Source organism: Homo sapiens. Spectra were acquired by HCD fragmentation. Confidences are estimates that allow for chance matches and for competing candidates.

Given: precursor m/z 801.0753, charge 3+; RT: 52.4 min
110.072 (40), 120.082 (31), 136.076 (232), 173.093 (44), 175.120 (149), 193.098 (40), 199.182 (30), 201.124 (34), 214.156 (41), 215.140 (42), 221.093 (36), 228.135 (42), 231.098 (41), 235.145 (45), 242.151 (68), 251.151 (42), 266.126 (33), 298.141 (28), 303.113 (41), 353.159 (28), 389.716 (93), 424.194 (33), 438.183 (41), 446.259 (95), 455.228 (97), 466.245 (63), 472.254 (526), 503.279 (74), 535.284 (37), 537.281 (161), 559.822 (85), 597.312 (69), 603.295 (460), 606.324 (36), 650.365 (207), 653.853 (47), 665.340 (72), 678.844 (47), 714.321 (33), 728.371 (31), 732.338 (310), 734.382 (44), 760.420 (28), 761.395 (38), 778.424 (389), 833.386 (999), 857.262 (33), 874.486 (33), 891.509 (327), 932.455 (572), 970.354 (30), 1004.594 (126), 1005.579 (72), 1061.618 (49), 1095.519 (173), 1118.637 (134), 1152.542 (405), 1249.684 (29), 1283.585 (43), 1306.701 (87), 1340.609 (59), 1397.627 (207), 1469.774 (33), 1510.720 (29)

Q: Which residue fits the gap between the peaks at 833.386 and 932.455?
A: Observed difference: 99.069. Matching residue: valine (V). Residue mass: 99.068.

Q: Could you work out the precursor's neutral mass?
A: The expression (m/z − 1.00728) × 3 evaluates to 2400.204 Da.

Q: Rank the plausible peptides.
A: ISHQAIQILGGMGYVTEMPAER
P(correct): 0.99

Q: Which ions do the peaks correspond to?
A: y(7) (833.386), y(8) (932.455), y(4) (472.254), y(5) (603.295), y(10) (1152.542), b(7) (778.424), b(8) (891.509), y(6) (732.338), imm(Y) (136.076), b(6) (650.365), y(13) (1397.627), y(9) (1095.519), b(5) (537.281), y(1) (175.120), b(11) (1118.637), b(9) (1004.594), y(4)-NH3 (455.228), b(8)++ (446.259), b(7)++ (389.716), b(13) (1306.701), b(11)++ (559.822), int. IQ (242.151), b(4) (466.245), y(12) (1340.609), b(10) (1061.618), b(13)++ (653.853), y(11) (1283.585), int. LGG (228.135), int. IQ-CO (214.156), int. GGMG (303.113), int. TE (231.098), imm(H) (110.072), int. GY-CO (193.098), b(7)-NH3 (761.395), int. GY (221.093), b(2) (201.124), b(8)-NH3 (874.486), int. SHQA (424.194), y(6)-H2O (714.321), int. HQ (266.126), b(14) (1469.774), y(14) (1510.720), b(12) (1249.684), b(7)-H2O (760.420), int. SHQ (353.159), int. PAE (298.141)

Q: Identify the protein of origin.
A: Short-chain specific acyl-CoA dehydrogenase, mitochondrial (ACADS, P16219), residues 359 to 380.

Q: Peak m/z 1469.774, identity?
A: For m/z 1469.774, the assignment is b(14): the first 14 residues (ISHQAIQILGGMGY), charge 1+.

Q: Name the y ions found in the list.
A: y1, y4, y5, y6, y7, y8, y9, y10, y11, y12, y13 and y14.

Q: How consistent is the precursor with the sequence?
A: Theoretical m/z 801.0716; mass error +4.6 ppm.